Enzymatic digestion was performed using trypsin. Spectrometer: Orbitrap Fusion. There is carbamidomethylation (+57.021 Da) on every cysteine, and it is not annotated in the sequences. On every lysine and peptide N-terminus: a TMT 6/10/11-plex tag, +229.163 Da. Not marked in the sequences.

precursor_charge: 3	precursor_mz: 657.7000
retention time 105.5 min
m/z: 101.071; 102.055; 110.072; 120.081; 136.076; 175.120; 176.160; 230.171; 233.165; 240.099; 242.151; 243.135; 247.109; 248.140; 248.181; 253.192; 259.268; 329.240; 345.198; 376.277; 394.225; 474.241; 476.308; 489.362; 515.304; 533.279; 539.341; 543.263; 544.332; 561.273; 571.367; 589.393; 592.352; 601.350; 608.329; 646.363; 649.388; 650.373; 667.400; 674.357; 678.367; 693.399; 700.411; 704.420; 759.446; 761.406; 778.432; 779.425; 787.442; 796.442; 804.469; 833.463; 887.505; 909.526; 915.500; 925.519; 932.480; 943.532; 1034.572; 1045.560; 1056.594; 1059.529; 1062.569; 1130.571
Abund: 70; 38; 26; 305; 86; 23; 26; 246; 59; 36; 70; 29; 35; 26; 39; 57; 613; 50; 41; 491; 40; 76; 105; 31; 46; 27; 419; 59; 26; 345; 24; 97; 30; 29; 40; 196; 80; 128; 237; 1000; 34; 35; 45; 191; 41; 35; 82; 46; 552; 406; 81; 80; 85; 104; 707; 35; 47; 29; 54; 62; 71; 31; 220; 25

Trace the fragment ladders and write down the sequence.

Given a precursor m/z of 657.7000 and a charge of 3+, the neutral mass equals 1970.078 Da.

With water plus a proton (19.018) as the starting point, the y ladder from the C-terminus reads:
y1 376.277: +357.259 = K(+229.16)
y2 539.341: +163.064 = Y
y3 667.400: +128.059 = Q
y4 796.442: +129.042 = E
y5 909.526: +113.084 = L/I
y6 1056.594: +147.068 = F
Difference between MH+ and the last y ion: 914.49 = an open gap

b series read N-terminus first; origin at a proton (1.007):
b1 345.198: +344.191 = D with the terminal +229.16
b2 474.241: +129.043 = E
b3 561.273: +87.032 = S
b4 674.357: +113.084 = L/I
b5 787.442: +113.085 = L/I
b6 915.500: +128.058 = Q
b7 1062.569: +147.069 = F

DESIIQFIEQYK is the matched peptide, and its calculated mass is 1970.077 Da. Caveat: nothing in these steps tells L from I.

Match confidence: 0.99
Fragment annotation:
  101.071 immonium Q
  102.055 immonium E
  120.081 immonium F
  136.076 immonium Y
  230.171 cleaved tag
  242.151 int. IQ
  243.135 int. IE
  345.198 b1
  376.277 y1
  474.241 b2
  533.279 a3
  539.341 y2
  543.263 b3-18
  561.273 b3
  646.363 a4
  649.388 y3-18
  650.373 y3-17
  667.400 y3
  674.357 b4
  759.446 a5
  778.432 y4-18
  787.442 b5
  796.442 y4
  887.505 a6
  909.526 y5
  915.500 b6
  1034.572 a7
  1056.594 y6
  1062.569 b7